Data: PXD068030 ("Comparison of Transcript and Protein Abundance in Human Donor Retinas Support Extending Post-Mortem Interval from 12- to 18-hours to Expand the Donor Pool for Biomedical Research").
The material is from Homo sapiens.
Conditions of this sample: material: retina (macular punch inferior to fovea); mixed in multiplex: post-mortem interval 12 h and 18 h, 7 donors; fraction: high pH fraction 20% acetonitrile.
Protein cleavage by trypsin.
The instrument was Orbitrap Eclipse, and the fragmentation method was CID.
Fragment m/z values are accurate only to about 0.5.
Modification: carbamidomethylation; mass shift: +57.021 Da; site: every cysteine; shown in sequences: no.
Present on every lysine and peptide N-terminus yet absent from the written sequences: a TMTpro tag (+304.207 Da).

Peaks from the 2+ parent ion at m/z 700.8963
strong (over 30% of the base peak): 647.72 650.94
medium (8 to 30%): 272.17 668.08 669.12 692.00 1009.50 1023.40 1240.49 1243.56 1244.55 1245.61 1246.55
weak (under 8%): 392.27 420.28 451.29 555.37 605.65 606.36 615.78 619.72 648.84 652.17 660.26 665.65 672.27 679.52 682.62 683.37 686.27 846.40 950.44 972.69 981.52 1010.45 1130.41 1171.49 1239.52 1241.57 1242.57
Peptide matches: {"SPAASQPPVSR": 0.90}
Formula: C54[13C]7H102N16[15N]2O19; Error: +2.6 ppm; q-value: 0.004; Organism: Homo sapiens; Neutral mass: 1399.778 Da; Order taken from the database: P2-S5, P7-R11
Assigned peaks: b8-NH3 (1023.40), y10 (1009.50), prec-H2O^2+ (692.00), b1 (392.27), b6 (846.40), y5 (555.37), y6 (683.37), y10 isotope (1010.45)